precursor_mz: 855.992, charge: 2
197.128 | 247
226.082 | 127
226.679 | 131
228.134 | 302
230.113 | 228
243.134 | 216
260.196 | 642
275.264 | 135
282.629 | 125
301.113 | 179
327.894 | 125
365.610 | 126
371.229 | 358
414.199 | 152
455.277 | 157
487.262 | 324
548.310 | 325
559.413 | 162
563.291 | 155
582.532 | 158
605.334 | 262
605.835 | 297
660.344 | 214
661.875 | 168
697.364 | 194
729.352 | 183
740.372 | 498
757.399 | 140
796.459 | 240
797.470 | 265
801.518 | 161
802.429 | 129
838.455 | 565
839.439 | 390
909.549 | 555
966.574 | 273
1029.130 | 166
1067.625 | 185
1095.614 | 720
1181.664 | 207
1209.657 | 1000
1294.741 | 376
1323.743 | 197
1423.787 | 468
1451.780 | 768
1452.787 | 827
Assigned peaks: 260.20: y2 | 802.43: y7 | 230.11: b2 | 487.26: b4 | 796.46: b7 | 909.55: b8 | 455.28: b8^2+ | 966.57: b9 | 1095.61: b10 | 548.31: b10^2+ | 1209.66: b11 | 605.33: b11^2+ | 661.88: b12^2+ | 1451.78: b13 | 371.23: y3-H2O | 1067.63: a10 | 1181.66: a11 | 1423.79: a13 | 197.13: int(PV) | 228.13: int(NI) | 243.13: int(IE) | 301.11: int(GEN) | 414.20: int(LGEN) | 605.84: b11^2+ M+1 | 1452.79: b13 M+1
Putative peptide: TQTRPVLLGENIEIK (prob. 99%)
Mods: none; Molecular formula: C75H131N21O24; Calculated monoisotopic mass: 1709.9676 Da; Bond coverage: 9 of 14; Source protein: Uncharacterized protein (CT1900, Q8KB89); Position in protein: 126-140; Precursor neutral mass: 1709.969 Da; Residues whose order the peaks leave open: T1-Q2, T3-R4, P5-L7, I14-K15

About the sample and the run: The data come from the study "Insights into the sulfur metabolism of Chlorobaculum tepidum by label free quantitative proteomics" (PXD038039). This sample is of Chlorobaculum tepidum TLS origin. The sample: material: whole cell lysate; time: 40 hours post incubation. The proteins had been digested by trypsin. The fragments were produced by HCD.